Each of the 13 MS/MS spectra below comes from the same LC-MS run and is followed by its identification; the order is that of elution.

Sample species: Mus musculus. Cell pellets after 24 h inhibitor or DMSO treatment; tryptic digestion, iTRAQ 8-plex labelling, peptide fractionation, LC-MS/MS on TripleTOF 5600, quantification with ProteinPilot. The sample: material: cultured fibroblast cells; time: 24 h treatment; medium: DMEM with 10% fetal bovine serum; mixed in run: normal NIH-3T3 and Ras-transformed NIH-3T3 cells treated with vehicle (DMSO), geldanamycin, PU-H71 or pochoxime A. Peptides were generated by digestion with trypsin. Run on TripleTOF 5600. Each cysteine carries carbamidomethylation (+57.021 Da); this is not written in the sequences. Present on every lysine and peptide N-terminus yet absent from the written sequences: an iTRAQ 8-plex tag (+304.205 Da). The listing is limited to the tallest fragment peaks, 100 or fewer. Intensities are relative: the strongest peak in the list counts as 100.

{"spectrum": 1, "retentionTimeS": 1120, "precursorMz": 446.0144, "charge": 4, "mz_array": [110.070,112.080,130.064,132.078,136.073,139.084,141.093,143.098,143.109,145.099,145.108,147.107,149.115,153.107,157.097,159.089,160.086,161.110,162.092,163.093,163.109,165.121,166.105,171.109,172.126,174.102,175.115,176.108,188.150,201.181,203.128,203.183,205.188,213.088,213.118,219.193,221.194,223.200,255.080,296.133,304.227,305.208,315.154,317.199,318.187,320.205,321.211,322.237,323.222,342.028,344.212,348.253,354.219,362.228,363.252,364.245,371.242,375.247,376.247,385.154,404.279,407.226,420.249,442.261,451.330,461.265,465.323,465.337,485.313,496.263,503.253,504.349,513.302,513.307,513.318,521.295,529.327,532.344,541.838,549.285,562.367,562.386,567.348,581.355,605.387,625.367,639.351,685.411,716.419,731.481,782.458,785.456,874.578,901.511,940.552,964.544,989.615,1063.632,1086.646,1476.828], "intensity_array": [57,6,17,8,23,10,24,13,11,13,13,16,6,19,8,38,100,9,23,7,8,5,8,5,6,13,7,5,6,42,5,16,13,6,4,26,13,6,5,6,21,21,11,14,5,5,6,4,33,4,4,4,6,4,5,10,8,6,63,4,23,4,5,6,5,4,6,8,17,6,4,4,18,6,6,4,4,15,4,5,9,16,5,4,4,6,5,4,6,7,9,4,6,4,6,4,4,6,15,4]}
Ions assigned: 371.242 y3, 874.578 y5, 989.615 y6, 1086.646 y7, 625.367 y8++, 404.279 b1, 532.344 b2, 354.219 y3-NH3, 504.349 a2, 136.073 immonium Y
First choice: VQYPDAKPVR
Est. probability: 0.90
Alternatives: none close
Mass error: -9.6 ppm; Bonds covered: 6 of 9; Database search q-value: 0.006

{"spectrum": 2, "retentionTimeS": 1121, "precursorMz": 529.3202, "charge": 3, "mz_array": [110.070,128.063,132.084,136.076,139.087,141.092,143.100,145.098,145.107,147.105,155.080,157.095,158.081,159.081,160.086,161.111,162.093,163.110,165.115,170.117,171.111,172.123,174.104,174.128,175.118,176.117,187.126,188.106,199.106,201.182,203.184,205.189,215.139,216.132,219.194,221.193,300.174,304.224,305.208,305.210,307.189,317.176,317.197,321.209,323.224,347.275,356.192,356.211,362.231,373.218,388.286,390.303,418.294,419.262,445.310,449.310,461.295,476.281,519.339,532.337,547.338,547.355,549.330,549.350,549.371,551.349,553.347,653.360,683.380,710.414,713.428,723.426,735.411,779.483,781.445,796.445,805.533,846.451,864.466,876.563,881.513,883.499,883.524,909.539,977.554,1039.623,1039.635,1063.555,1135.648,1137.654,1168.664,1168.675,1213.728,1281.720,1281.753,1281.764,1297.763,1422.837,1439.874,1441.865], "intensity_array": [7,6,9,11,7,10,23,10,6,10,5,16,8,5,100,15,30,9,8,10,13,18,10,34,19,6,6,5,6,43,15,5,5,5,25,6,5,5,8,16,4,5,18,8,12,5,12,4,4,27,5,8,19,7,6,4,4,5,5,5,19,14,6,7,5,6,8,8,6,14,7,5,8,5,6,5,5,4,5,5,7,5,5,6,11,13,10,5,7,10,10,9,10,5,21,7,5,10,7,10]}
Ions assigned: 175.118 y1, 373.218 y3, 805.533 y4, 876.563 y5, 1039.623 y6, 1168.664 y7, 418.294 b1, 547.338 b2, 710.414 b3, 781.445 b4, 1213.728 b5, 356.192 y3-NH3, 390.303 a1, 519.339 a2, 136.076 immonium Y, 305.210 tag ion
First choice: IEYAKPTR
Est. probability: 0.99
Alternatives: none close
Mass error: -3.9 ppm; Bonds covered: 6 of 7; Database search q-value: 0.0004

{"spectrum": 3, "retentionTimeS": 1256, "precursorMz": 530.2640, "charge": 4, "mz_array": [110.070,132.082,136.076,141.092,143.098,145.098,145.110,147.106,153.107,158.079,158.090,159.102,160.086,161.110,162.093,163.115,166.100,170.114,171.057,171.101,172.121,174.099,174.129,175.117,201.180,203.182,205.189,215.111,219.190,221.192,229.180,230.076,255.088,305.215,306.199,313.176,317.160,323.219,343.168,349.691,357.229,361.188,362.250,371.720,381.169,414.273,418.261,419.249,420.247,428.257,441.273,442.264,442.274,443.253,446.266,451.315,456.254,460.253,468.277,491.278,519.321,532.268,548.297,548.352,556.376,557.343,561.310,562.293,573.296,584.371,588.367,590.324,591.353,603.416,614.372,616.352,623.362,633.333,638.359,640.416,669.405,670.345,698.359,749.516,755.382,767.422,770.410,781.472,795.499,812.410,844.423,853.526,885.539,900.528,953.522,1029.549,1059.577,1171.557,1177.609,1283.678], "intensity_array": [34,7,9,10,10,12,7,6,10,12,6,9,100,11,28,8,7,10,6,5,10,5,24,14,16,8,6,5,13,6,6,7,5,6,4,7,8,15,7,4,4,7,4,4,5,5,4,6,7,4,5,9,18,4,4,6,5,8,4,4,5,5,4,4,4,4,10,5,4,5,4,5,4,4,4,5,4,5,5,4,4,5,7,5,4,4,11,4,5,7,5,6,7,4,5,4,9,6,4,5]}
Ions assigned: 175.117 y1, 361.188 y3, 460.253 y4, 698.359 y6, 812.410 y7, 442.274 b1, 770.410 b4, 1177.609 b7, 158.090 y1-NH3, 343.168 y3-H2O, 1171.557 y10-CH4SO, 638.359 b3-H2O, 414.273 a1, 110.070 immonium H, 305.215 tag ion
First choice: HVDNIM[Oxidation]FENHTVADR
Est. probability: 0.99
Alternatives: none close
Mass error: +0.1 ppm; Bonds covered: 8 of 14; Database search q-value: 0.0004

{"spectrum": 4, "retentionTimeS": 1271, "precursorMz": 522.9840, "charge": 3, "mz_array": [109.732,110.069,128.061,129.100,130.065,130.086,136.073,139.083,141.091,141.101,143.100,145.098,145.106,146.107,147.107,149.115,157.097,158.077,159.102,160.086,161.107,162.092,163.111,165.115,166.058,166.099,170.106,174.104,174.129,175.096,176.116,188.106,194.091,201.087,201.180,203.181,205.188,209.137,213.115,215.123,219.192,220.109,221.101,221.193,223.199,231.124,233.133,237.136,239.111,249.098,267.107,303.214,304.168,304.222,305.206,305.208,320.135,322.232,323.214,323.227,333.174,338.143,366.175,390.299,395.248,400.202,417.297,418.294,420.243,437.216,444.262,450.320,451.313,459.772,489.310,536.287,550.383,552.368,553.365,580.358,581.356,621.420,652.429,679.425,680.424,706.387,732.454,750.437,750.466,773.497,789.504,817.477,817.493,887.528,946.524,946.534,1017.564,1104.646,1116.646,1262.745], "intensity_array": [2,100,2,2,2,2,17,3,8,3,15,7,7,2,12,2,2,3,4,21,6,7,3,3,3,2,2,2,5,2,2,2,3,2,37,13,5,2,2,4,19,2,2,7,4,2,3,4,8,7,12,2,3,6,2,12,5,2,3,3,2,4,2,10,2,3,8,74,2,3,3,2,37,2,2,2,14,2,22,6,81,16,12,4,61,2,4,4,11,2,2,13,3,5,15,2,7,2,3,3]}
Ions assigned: 451.313 y1, 550.383 y2, 621.420 y3, 750.466 y4, 887.528 y5, 444.262 y5++, 418.294 b1, 581.356 b2, 680.424 b3, 817.493 b4, 946.534 b5, 1017.564 b6, 1116.646 b7, 732.454 y4-H2O, 390.299 a1, 553.365 a2, 652.429 a3, 201.087 internal-EA, 239.111 internal-HE-CO, 249.098 internal-HE-H2O, 267.107 internal-HE, 320.135 internal-HEA-H2O, 338.143 internal-HEA, 366.175 internal-VHE, 110.069 immonium H, 136.073 immonium Y, 305.208 tag ion
First choice: LYVHEAVK
Est. probability: 0.99
Alternatives: none close
Mass error: -5.7 ppm; Bonds covered: 7 of 7; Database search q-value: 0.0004

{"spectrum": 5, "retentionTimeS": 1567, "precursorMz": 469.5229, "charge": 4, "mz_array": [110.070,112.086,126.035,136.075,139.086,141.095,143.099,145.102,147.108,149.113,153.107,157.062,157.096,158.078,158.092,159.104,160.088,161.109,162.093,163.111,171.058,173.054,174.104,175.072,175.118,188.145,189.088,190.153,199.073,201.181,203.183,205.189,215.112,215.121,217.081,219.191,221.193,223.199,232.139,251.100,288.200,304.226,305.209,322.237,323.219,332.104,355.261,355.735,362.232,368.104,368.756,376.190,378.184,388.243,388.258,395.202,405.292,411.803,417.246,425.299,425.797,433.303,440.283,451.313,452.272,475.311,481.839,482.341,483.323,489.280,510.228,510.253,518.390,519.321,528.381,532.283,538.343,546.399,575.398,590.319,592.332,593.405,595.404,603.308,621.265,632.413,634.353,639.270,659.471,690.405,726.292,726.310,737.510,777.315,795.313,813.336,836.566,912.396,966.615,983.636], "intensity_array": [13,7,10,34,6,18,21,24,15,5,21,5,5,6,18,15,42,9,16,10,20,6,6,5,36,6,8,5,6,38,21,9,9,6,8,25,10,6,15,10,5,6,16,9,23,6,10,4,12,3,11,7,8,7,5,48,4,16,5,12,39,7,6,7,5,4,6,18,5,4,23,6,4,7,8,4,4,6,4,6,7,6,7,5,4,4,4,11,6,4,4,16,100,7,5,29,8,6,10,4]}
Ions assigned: 175.118 y1, 232.139 y2, 395.202 y3, 510.228 y4, 639.270 y5, 726.310 y6, 813.336 y7, 912.396 y8, 737.510 b1, 425.797 b2++, 482.341 b3++, 575.398 b5++, 158.092 y1-NH3, 215.112 y2-NH3, 621.265 y5-H2O, 795.313 y7-H2O, 332.104 internal-SED, 112.086 immonium R-NH3, 136.075 immonium Y, 305.209 tag ion
First choice: KLLVSSEDYGR
Est. probability: 0.99
Alternatives: none close
Mass error: -5.2 ppm; Bonds covered: 10 of 10; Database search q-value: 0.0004

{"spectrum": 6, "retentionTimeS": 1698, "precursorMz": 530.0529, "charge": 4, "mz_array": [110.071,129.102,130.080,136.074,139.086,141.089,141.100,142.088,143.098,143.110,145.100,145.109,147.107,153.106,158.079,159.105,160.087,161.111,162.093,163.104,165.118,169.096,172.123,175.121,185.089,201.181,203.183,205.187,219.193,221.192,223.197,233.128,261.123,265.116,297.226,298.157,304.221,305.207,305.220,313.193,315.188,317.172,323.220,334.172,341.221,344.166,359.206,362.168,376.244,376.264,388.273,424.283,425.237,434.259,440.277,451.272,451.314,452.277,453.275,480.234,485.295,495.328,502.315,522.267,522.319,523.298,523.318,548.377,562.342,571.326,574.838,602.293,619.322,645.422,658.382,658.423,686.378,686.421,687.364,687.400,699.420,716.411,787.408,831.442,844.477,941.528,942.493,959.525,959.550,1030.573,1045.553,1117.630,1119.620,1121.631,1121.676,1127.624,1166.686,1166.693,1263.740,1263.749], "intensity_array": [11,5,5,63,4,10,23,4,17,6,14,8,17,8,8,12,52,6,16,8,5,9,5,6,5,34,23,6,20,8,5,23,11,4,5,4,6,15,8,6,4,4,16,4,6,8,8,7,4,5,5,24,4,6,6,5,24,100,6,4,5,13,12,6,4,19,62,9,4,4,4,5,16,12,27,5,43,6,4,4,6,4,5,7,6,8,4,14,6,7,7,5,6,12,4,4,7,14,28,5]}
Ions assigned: 451.314 y1, 548.377 y2, 645.422 y3, 323.220 y3++, 502.315 y6++, 1166.686 y7, 1263.740 y8, 716.411 y10++, 452.277 b1, 523.318 b2, 686.378 b3, 574.838 y7-H2O++, 424.283 a1, 495.328 a2, 658.382 a3, 359.206 internal-TTR, 362.168 internal-PYT, 522.267 internal-YTTR, 619.322 internal-PYTTR, 136.074 immonium Y
First choice: FAYPAPYTTRPPK
Est. probability: 0.99
Alternatives: none close
Mass error: -5.0 ppm; Bonds covered: 9 of 12; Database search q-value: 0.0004

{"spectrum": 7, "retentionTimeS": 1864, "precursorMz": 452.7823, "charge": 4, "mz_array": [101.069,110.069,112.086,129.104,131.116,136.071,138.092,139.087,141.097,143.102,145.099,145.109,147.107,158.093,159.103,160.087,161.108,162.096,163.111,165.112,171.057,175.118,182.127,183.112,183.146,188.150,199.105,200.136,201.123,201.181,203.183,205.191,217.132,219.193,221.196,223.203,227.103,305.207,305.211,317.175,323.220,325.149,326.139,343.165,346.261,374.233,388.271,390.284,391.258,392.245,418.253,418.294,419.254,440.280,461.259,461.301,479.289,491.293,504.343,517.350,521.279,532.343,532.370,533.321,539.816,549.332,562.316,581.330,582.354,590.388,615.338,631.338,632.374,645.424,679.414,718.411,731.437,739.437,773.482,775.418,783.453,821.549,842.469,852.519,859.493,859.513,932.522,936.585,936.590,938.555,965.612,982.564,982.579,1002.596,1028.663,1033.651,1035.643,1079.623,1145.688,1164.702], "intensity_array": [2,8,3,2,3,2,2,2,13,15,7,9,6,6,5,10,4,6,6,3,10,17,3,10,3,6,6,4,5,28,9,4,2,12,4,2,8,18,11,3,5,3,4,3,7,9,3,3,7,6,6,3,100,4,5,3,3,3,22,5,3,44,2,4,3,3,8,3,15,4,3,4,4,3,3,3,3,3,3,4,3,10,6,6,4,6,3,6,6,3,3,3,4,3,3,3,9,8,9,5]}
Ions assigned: 175.118 y1, 821.549 y4, 936.585 y5, 1035.643 y6, 582.354 y7++, 419.254 b1, 532.343 b2, 645.424 b3, 773.482 b4, 158.093 y1-NH3, 590.388 y2-NH3, 1145.688 y7-H2O, 391.258 a1, 504.343 a2, 112.086 immonium R-NH3, 305.211 tag ion
First choice: NLLQVDLTKR
Est. probability: 0.99
Alternatives: none close
Mass error: -7.7 ppm; Bonds covered: 7 of 9; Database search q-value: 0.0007

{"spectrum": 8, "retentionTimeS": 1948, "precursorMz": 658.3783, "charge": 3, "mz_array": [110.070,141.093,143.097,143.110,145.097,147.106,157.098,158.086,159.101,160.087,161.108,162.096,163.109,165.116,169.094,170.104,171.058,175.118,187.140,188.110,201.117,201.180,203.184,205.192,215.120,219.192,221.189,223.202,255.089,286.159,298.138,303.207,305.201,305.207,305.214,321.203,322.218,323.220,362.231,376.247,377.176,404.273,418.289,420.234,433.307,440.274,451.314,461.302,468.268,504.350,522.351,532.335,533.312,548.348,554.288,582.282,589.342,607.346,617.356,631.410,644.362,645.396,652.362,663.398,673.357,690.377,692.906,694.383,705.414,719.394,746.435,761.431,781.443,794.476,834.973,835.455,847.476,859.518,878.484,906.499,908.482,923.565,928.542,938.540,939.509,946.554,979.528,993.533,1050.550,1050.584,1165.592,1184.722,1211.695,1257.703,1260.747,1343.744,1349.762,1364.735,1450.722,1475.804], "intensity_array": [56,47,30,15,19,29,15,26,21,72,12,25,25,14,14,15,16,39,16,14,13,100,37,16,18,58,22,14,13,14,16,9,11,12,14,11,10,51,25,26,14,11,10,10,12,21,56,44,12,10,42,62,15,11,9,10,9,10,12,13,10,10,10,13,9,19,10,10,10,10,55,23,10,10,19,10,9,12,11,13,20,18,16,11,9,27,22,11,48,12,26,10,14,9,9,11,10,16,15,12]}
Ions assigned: 175.118 y1, 377.176 y3, 589.342 y5, 690.377 y6, 908.482 y8, 979.528 y9, 1050.550 y10, 1165.592 y11, 376.247 b1, 923.565 b3, 692.906 b8++, 286.159 y5-H2O++, 673.357 y6-NH3, 305.214 tag ion
First choice: AKDAAFATLVSDR
Est. probability: 0.90
Alternatives: none close
Mass error: -3.7 ppm; Bonds covered: 9 of 12; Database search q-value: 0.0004

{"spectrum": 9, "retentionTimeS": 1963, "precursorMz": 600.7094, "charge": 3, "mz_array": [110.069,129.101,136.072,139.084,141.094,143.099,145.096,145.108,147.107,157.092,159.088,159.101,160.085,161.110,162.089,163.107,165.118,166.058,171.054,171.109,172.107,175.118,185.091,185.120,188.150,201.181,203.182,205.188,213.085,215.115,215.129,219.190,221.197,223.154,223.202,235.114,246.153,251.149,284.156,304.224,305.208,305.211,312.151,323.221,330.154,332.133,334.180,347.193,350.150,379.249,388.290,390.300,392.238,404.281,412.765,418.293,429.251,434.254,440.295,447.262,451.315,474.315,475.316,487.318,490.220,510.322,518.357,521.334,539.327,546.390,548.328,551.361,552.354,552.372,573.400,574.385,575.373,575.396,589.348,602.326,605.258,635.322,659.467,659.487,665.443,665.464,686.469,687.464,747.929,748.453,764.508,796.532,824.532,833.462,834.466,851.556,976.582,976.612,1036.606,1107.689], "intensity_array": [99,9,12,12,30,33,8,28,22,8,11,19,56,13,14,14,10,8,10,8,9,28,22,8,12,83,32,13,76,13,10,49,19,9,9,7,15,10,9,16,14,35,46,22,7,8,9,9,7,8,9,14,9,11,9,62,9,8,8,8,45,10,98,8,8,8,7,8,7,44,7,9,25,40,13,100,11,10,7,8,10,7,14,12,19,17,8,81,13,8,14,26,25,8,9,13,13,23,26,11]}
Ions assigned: 451.315 y1, 552.372 y2, 665.443 y3, 764.508 y4, 976.612 y6, 418.293 b1, 475.316 b2, 574.385 b3, 687.464 b4, 824.532 b5, 412.765 b5++, 1036.606 b7, 548.328 y7-H2O++, 390.300 a1, 546.390 a3, 796.532 a5, 312.151 internal-PDV, 110.069 immonium H, 305.211 tag ion
First choice: LGVLHPDVITK
Est. probability: 0.99
Alternatives: none close
Mass error: -3.7 ppm; Bonds covered: 9 of 10; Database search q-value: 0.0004

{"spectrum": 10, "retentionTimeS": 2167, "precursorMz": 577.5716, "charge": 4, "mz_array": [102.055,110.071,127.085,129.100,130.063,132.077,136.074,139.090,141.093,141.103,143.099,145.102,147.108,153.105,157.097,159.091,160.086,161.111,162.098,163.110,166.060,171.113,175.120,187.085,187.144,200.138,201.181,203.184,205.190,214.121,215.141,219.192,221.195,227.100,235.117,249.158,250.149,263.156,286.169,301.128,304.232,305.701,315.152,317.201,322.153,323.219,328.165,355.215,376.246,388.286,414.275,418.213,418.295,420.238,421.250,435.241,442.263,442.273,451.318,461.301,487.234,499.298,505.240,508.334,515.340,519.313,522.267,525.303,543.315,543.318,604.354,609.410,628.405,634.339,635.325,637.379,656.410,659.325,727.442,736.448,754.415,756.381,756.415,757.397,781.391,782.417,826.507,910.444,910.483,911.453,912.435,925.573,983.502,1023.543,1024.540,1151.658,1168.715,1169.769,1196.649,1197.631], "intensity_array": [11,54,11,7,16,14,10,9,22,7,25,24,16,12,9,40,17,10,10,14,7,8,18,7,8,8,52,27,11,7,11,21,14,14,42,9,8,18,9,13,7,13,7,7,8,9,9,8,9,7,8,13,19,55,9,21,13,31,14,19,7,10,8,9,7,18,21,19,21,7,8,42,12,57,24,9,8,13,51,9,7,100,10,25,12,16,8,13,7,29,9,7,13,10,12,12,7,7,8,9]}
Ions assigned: 175.120 y1, 435.241 y3, 522.267 y4, 659.325 y5, 756.381 y6, 983.502 y8, 442.273 b1, 543.318 b2, 656.410 b3, 727.442 b4, 826.507 b5, 925.573 b6, 418.213 y3-NH3, 505.240 y4-NH3, 782.417 y14-NH3++, 525.303 b2-H2O, 263.156 b2-H2O++, 355.215 b4-H2O++, 604.354 b9-H2O++, 414.275 a1, 628.405 a3, 301.128 internal-WGG, 322.153 internal-PHS, 328.165 internal-GGVN, 110.071 immonium H, 136.074 immonium Y, 159.091 immonium W
First choice: HTIAVVWGGVNIPHSPYR
Est. probability: 0.99
Alternatives: none close
Mass error: -0.8 ppm; Bonds covered: 12 of 17; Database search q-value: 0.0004
Probable second peptide in the scan: DVDFELIKVEGK (4+, m/z 576.84): 451.318 y1, 634.339 b3, 637.379 y3, 736.448 y4, 910.444 b5

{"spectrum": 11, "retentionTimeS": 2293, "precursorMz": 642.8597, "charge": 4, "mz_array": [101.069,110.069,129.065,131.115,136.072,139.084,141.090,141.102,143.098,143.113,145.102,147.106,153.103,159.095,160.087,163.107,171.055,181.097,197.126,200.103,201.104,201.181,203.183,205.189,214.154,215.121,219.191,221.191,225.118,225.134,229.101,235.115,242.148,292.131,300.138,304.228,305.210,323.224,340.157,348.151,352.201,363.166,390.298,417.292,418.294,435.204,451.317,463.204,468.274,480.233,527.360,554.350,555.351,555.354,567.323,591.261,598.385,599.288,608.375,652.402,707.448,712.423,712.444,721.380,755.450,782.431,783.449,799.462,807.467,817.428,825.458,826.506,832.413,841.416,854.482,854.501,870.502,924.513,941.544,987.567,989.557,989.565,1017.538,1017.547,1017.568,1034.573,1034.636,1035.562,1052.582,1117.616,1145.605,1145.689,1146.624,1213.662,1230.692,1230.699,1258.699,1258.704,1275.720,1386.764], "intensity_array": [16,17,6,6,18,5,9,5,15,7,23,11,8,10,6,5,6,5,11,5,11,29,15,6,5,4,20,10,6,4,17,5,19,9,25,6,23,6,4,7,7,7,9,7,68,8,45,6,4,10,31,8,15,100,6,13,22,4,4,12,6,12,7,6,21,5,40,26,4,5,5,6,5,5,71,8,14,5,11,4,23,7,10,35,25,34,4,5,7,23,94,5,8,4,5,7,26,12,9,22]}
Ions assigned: 451.317 y1, 598.385 y2, 712.423 y3, 799.462 y4, 870.502 y5, 941.544 y6, 418.294 b1, 555.354 b2, 652.402 b3, 783.449 b4, 854.482 b5, 1017.547 b6, 1145.605 b7, 1258.699 b8, 1386.764 b9, 782.431 y4-NH3, 924.513 y6-NH3, 1052.582 y7-NH3, 390.298 a1, 527.360 a2, 755.450 a4, 989.557 a6, 1117.616 a7, 1230.692 a8, 200.103 internal-QA, 201.104 internal-PM-CO, 214.154 internal-QL-CO, 229.101 internal-PM, 242.148 internal-QL, 292.131 internal-YQ, 300.138 internal-PMA, 363.166 internal-AYQ, 591.261 internal-PMAYQ, 110.069 immonium H, 305.210 tag ion
First choice: IHPMAYQLQLQAASNFK
Est. probability: 0.99
Alternatives: none close
Mass error: -1.8 ppm; Bonds covered: 15 of 16; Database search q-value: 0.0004

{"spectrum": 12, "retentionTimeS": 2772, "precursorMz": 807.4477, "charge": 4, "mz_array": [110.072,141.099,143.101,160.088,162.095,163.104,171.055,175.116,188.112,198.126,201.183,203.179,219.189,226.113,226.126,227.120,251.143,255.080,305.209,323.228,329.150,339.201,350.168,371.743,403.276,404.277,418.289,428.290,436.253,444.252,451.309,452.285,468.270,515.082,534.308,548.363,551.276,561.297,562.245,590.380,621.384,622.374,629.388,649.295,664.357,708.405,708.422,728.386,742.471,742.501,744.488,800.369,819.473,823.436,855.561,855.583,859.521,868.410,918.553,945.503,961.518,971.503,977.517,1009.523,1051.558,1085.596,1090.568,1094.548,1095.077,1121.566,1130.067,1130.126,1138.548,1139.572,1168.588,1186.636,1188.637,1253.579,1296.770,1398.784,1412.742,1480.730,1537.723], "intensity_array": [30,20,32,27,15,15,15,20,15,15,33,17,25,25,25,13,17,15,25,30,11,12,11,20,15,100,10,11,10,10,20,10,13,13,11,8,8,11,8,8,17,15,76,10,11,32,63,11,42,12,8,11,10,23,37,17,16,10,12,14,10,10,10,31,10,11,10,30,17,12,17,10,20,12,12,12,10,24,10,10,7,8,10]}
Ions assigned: 175.116 y1, 621.384 y5, 708.422 y6, 823.436 y7, 1009.523 y8, 1138.548 y9, 1253.579 y10, 1094.548 y15++, 1130.067 y16++, 1186.636 y17++, 404.277 b1, 629.388 b3, 742.471 b4, 855.561 b5, 1121.566 y16-NH3++, 339.201 internal-PQL, 452.285 internal-PQLL, 110.072 immonium H, 305.209 tag ion
First choice: VPQLLIAPFKEEDEWDSPHIVR
Est. probability: 0.99
Alternatives: none close
Mass error: -0.9 ppm; Bonds covered: 13 of 21; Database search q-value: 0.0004

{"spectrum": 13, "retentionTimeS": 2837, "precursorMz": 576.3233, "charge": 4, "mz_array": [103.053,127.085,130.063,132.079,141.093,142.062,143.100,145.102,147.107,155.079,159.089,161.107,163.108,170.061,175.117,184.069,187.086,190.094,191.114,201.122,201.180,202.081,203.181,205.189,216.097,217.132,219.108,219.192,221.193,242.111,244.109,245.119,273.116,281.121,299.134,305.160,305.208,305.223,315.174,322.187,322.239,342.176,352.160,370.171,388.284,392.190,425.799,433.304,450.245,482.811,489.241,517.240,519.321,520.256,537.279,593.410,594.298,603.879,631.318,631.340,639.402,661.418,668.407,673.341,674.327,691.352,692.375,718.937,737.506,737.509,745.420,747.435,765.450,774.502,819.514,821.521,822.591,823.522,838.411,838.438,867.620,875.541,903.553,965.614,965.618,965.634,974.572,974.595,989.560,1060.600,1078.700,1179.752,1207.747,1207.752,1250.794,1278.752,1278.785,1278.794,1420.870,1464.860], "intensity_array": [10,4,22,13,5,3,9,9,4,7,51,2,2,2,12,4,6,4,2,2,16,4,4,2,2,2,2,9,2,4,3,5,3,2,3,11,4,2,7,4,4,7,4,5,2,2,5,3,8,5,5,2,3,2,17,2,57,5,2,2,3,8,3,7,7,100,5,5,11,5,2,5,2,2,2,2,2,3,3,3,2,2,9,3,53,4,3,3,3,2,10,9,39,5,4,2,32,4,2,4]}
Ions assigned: 175.117 y1, 322.187 y2, 450.245 y4, 537.279 y5, 594.298 y6, 691.352 y7, 838.411 y8, 737.509 b1, 425.799 b2++, 965.618 b3, 1078.700 b4, 1207.752 b5, 1278.785 b6, 1464.860 b7, 305.160 y2-NH3, 520.256 y5-NH3, 673.341 y7-H2O, 674.327 y7-NH3, 822.591 a2, 1179.752 a5, 1250.794 a6, 127.085 internal-PG-CO, 155.079 internal-PG, 202.081 internal-GSG, 216.097 internal-SGA, 242.111 internal-PGS, 299.134 internal-PGSG, 370.171 internal-PGSGA, 517.240 internal-PGSGAF, 159.089 immonium W
First choice: KLDLEAWFPGSGAFR
Est. probability: 0.99
Alternatives: none close
Mass error: -3.9 ppm; Bonds covered: 13 of 14; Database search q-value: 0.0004